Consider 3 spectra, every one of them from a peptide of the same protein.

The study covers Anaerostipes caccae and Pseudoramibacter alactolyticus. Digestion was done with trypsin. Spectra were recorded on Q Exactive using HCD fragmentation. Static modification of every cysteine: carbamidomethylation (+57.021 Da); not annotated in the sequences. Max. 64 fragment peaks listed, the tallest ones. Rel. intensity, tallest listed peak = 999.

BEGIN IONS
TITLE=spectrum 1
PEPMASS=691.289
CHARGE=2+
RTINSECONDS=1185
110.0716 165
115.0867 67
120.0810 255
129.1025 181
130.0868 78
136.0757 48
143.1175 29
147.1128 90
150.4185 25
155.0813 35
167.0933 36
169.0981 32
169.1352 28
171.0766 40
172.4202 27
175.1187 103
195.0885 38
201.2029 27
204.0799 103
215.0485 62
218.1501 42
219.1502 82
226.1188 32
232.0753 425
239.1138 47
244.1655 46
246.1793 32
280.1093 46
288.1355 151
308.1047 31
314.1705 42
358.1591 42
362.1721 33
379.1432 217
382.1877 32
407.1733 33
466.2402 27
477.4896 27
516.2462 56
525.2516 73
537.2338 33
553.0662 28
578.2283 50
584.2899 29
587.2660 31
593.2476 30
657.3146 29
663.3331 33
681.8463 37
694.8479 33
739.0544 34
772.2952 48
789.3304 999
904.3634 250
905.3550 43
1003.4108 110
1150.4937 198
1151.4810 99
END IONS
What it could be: {"ACFVDPNNCER": "99%"}
Identified fragments: 120.08 -> imm F, 175.12 -> y1, 204.08 -> a2, 232.08 -> b2, 280.11 -> CF-CO internal, 308.10 -> CF internal, 362.17 -> FVD internal, 379.14 -> b3, 407.17 -> CFV internal, 578.23 -> y4, 772.30 -> y6-NH3, 789.33 -> y6, 904.36 -> y7, 1150.49 -> y9

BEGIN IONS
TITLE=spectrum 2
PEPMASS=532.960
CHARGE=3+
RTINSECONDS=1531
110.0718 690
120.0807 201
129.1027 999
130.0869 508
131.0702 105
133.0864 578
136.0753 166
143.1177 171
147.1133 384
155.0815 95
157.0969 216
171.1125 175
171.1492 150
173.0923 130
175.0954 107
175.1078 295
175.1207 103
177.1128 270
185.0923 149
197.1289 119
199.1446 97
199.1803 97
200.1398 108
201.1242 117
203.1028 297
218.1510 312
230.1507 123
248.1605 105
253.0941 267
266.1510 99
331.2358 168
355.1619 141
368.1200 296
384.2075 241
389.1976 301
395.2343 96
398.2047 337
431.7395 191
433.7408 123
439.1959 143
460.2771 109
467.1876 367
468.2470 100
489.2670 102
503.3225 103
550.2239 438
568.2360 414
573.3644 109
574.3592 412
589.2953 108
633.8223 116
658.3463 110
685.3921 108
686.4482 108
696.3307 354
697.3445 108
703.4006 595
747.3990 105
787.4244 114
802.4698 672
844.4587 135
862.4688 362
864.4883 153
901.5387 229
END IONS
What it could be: {"HDDVTKVVEATAIAK": "99%"}
Identified fragments: 110.07 -> imm H, 129.10 -> y1-H2O, 130.09 -> y1-NH3, 147.11 -> y1, 155.08 -> AT-H2O internal, 171.15 -> VV-CO internal, 173.09 -> AT internal, 199.14 -> VV internal, 200.14 -> y2-H2O, 201.12 -> y2-NH3, 218.15 -> y2, 230.15 -> TK internal, 253.09 -> b2, 331.24 -> y3, 368.12 -> b3, 389.20 -> b7-H2O^2, 398.20 -> b7^2, 439.20 -> a4, 467.19 -> b4, 503.32 -> y5, 550.22 -> b5-H2O, 568.24 -> b5, 574.36 -> y6, 589.30 -> b11-H2O^2, 633.82 -> b12^2, 685.39 -> y7-H2O, 696.33 -> b6, 703.40 -> y7, 802.47 -> y8, 901.54 -> y9

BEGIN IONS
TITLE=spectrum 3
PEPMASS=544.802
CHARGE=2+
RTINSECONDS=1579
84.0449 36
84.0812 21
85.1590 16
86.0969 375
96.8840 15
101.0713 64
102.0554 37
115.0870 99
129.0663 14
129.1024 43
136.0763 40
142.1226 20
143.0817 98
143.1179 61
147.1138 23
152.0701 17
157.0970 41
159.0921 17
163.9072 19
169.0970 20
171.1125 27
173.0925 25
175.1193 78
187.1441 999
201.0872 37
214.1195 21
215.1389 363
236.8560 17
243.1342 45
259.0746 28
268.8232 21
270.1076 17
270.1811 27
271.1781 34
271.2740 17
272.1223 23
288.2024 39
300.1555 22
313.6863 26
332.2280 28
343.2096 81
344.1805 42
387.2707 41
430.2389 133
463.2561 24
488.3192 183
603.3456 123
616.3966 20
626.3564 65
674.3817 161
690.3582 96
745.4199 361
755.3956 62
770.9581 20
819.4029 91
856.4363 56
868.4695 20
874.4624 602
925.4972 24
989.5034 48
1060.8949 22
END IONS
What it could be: {"TLEAADTVLR": "99%"}
Identified fragments: 84.04 -> imm E-H2O, 86.10 -> imm L/I, 102.06 -> imm E, 115.09 -> AA-CO internal, 143.08 -> AA internal, 173.09 -> EA-CO internal, 175.12 -> y1, 187.14 -> a2, 201.09 -> EA internal, 215.14 -> b2, 243.13 -> LE internal, 271.18 -> y2-NH3, 272.12 -> EAA internal, 288.20 -> y2, 344.18 -> b3, 387.27 -> y3, 488.32 -> y4, 603.35 -> y5, 674.38 -> y6, 745.42 -> y7, 874.46 -> y8
Apparently also in the isolation window: VGLEM[+15.9949]LSPAR, 2+, precursor 544.79. Ions: 157.10 -> b2, 270.18 -> b3, 343.21 -> y3, 430.24 -> y4, 690.36 -> y6, 819.40 -> y7, 989.50 -> y9

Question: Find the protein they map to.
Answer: Phosphate acetyltransferase (pta, B0M9X1, Anaerostipes caccae).

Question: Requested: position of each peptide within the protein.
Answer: TLEAADTVLR (28-37), ACFVDPNNCER (64-74), HDDVTKVVEATAIAK (217-231).

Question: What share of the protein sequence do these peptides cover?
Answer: 36 of 334 residues (11%).